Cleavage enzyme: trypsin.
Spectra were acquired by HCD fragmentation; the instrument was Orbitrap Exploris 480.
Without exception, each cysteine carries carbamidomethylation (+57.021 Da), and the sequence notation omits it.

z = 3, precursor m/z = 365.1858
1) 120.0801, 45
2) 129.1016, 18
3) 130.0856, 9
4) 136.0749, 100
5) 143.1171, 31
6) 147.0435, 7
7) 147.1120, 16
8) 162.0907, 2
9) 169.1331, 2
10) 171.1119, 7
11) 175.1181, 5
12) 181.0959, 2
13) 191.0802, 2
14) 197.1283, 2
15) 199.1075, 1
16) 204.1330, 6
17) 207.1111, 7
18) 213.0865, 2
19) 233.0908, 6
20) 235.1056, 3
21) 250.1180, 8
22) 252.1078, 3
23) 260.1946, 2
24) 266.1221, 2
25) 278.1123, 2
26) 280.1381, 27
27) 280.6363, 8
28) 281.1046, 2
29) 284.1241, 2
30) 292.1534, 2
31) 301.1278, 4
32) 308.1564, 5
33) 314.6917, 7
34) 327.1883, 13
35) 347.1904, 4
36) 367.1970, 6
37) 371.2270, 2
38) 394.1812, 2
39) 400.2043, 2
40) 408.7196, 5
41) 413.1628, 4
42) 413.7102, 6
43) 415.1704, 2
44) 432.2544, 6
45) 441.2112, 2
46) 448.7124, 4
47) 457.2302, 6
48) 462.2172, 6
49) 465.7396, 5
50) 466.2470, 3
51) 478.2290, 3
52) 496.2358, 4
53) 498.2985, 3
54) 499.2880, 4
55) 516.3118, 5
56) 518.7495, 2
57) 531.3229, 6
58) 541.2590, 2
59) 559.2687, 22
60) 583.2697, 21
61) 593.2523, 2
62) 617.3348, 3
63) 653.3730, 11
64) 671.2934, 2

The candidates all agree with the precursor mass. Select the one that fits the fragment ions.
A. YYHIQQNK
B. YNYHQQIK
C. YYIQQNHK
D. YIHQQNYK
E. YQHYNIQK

B

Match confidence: secure
Fragment annotation:
129.10: y1-H2O
130.09: y1-NH3
136.07: immonium Y
147.11: y1
250.12: a2
260.19: y2
278.11: b2
281.10: b4-NH3++
327.19: y5++
371.23: y3-NH3
394.18: internal-HQQ
400.20: y6-NH3++
408.72: y6++
415.17: internal-NYH
457.23: y7-NH3++
465.74: y7++
498.30: y4-H2O
499.29: y4-NH3
516.31: y4
653.37: y5